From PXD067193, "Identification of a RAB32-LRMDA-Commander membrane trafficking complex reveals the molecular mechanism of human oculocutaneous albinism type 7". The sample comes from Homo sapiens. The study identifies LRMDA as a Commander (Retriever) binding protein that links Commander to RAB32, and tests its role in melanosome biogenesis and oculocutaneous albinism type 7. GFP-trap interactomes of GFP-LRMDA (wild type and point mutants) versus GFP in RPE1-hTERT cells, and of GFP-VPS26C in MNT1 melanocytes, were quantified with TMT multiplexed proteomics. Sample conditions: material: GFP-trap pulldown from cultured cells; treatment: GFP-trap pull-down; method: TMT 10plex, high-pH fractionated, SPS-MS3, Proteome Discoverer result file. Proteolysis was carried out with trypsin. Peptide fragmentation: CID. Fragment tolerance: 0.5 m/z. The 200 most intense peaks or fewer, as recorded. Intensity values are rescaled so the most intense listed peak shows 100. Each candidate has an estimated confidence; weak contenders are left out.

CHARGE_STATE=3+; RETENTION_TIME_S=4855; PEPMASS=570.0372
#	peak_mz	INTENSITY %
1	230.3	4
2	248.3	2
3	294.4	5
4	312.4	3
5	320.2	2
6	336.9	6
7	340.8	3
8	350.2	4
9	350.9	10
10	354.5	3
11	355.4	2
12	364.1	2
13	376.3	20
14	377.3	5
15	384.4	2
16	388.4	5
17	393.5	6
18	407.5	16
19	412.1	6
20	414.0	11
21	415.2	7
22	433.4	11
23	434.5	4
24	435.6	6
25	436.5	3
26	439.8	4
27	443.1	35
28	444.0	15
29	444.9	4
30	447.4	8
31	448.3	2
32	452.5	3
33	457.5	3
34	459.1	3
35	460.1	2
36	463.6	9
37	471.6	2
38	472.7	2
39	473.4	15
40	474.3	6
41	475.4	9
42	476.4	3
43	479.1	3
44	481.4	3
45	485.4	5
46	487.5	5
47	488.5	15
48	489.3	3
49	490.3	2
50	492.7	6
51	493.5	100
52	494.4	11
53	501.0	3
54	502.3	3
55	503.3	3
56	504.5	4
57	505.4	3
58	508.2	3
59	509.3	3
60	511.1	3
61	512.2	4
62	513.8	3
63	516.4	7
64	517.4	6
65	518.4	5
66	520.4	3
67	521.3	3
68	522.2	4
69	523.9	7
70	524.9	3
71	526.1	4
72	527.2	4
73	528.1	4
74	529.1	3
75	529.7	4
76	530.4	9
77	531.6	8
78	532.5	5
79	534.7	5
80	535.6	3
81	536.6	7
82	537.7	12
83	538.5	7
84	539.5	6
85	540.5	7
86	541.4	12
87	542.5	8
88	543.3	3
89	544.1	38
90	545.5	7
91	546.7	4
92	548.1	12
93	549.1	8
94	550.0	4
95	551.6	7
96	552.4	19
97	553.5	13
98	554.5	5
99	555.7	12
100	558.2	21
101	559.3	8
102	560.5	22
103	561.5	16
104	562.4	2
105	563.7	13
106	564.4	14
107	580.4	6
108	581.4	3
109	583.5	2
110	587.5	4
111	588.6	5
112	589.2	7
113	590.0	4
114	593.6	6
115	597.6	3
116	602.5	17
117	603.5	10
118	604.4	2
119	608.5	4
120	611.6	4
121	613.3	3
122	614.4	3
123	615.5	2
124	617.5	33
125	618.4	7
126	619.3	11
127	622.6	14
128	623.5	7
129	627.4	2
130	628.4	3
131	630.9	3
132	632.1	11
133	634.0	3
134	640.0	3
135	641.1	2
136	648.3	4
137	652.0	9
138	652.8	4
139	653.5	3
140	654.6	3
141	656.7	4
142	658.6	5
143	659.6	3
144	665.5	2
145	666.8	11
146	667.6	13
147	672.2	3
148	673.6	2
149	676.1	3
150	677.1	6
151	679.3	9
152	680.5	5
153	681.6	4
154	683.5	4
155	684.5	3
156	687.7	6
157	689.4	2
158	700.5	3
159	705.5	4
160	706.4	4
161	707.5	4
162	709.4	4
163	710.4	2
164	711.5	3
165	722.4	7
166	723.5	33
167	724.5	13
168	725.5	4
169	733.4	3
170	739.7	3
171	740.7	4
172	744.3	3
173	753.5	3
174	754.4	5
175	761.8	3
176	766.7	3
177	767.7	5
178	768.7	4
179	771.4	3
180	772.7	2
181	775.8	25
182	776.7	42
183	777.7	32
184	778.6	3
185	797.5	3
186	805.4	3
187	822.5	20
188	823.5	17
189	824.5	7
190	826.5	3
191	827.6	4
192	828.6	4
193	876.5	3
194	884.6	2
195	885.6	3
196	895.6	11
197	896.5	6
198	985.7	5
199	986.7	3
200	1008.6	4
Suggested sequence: (+229.16)-K(+229.16)IIGDTFVK(+229.16) [secure]
Molecular formula: C72[13C]12H141N14[15N]3O19; Calculated mass: 1707.0903 Da; Cleavages seen: 7 of 8; Measured neutral mass: 1707.090 Da; Order not fixed by the main ion series: G4-D5
Labelled peaks:
ion	m/z
b2^2	350.9
y1	376.3
y1 isotope	377.3
b3^2	407.5
y2	475.4
y2 isotope	476.4
b5^2	493.5
b6^2	544.1
parent-18^3	564.4
b1	587.5
b7^2	617.5
y3	622.6
y3 isotope	623.5
b2	700.5
y4	723.5
y4 isotope	724.5
y6	895.6
y6 isotope	896.5
b5	985.7
b5 isotope	986.7